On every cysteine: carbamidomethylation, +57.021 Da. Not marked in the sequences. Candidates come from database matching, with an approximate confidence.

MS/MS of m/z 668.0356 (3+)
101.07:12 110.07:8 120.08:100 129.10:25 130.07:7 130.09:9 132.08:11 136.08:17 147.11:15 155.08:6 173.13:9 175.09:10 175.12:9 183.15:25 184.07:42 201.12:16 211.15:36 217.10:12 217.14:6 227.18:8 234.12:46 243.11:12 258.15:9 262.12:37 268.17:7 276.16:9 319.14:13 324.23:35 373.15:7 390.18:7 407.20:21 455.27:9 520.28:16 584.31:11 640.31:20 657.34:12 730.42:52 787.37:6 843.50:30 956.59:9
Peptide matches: {"NFGAGPLFNQILPLLMEK": "99%"}
Formula: C94H148N22O24S
Calculated mass: 2001.0758 Da
Error: +4.6 ppm
Share of listed intensity explained: 80%
Source protein: U2 snRNP component prp10 (NCU03042, Q7SDG6)
Location: 439-456
Taxon: Neurospora crassa
Observed mass: 2001.085 Da
Order not fixed by the main ion series: N1-F2, G5-L7, F8-Q10, P13-L14
Ion assignments: y1 (147.11), y2 (276.16), y3 (407.20), y4 (520.28), y6 (730.42), y7 (843.50), y8 (956.59), b2 (262.12), b3 (319.14), b4 (390.18), b7 (657.34), y1-H2O (129.10), y1-NH3 (130.09), y2-H2O (258.15), y2-NH3^2 (130.07), b4-NH3 (373.15), b7-NH3 (640.31), a2 (234.12), int(GP) (155.08), int(PL-CO) (183.15), int(PL) (211.15), int(IL) (227.18), int(NQ) (243.11), int(GPL) (268.17), int(ILP) (324.23), int(PLLM) (455.27), int(PLLME) (584.31), imm. Q (101.07), imm. F (120.08)

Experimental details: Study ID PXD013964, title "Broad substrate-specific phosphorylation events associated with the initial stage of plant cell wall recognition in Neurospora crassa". This one is from Neurospora crassa. Digestion enzyme: trypsin. Acquisition instrument: Q Exactive.